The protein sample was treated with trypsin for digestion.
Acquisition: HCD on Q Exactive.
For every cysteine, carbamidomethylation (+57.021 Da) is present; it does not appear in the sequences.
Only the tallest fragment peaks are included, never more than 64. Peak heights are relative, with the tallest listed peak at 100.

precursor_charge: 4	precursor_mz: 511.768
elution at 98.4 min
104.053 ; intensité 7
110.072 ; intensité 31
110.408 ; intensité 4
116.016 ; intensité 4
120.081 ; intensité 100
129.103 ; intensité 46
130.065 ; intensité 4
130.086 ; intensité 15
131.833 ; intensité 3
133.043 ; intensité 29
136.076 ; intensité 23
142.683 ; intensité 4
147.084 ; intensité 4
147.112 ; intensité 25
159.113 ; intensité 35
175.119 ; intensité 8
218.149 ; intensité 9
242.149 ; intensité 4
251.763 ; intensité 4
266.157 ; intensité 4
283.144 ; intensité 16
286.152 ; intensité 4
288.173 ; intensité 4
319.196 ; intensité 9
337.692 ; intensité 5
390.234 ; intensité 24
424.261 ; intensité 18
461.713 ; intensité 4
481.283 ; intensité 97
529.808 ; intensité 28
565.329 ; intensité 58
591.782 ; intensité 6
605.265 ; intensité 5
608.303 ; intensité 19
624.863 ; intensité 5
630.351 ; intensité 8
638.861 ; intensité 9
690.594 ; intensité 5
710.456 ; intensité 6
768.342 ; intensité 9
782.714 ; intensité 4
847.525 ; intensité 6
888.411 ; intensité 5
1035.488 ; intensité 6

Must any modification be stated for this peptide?
No, none.

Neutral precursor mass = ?
2043.043 Da. Working: subtract the proton mass 1.00728 from the m/z, then multiply by 4.

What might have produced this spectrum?
- VRVELLHNPAFCSMATAK (prob. 99%)

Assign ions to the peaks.
* 104.053 = imm(M)
* 110.072 = imm(H)
* 120.081 = b2-NH3++
* 129.103 = y1-H2O
* 130.086 = y1-NH3
* 133.043 = imm(C(cam))
* 147.112 = y1
* 218.149 = y2
* 319.196 = y3
* 390.234 = y4
* 424.261 = b7++
* 481.283 = b8++
* 529.808 = b9++
* 565.329 = b10++
* 608.303 = y6
* 630.351 = b11-NH3++
* 638.861 = b11++
* 710.456 = b6
* 768.342 = y7

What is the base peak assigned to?
What appears at m/z 120.081 is b2-NH3++, namely the first 2 residues (VR), charge 2+ after loss of ammonia.